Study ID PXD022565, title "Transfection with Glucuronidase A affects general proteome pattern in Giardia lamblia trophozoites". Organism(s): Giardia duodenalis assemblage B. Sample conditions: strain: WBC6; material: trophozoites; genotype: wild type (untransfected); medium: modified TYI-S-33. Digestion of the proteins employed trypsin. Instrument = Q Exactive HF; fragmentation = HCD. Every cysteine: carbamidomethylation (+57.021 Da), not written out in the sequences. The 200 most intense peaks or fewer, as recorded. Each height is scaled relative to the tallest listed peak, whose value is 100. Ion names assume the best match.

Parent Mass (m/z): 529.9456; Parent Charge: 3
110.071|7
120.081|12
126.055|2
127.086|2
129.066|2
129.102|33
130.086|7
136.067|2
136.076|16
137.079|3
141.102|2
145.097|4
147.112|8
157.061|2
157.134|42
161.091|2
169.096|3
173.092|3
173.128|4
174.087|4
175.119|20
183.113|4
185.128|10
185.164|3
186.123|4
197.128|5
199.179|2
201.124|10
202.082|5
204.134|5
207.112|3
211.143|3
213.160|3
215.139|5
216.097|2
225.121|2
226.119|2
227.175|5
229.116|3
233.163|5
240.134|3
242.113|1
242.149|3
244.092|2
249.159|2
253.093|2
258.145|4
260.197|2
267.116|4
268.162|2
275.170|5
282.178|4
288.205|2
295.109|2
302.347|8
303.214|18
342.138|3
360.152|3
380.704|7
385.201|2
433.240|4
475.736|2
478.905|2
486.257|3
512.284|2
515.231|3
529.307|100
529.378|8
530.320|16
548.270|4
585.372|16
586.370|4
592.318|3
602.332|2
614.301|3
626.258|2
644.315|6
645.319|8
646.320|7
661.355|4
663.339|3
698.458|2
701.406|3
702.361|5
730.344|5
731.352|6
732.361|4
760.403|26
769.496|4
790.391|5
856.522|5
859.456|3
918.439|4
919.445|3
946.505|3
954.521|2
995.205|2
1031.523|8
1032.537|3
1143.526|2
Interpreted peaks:
| m/z | ion |
|---|---|
| 147.112 | y1 +K |
| 204.134 | y2 +G |
| 275.170 | y3 +A |
| 433.240 | y5 +GT |
| 548.270 | y6 +D |
| 661.355 | y7 +L |
| 790.391 | y8 +E |
| 918.439 | y9 +Q |
| 1031.523 | y10 +L |
| 702.361 | y13++ +DEK |
| 185.128 | b2 +AI |
| 129.102 | y1-H2O |
| 130.086 | y1-NH3 |
| 186.123 | y2-H2O |
| 258.145 | y3-NH3 |
| 644.315 | y7-NH3 |
| 157.134 | a2 |
| 486.257 | internal-IDEK |
| 919.445 | y9 isotope |
Best hit: AIDEKLQELDGTAGK [99%]
PTMs: none
Precursor error: -0.1 ppm
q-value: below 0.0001
From protein: phosphopyruvate hydratase (QR46_0277, A0A132P053)
Observed mass: 1586.815 Da
Order not shown by the fragments: A1-I2, D3-K5, G11-T12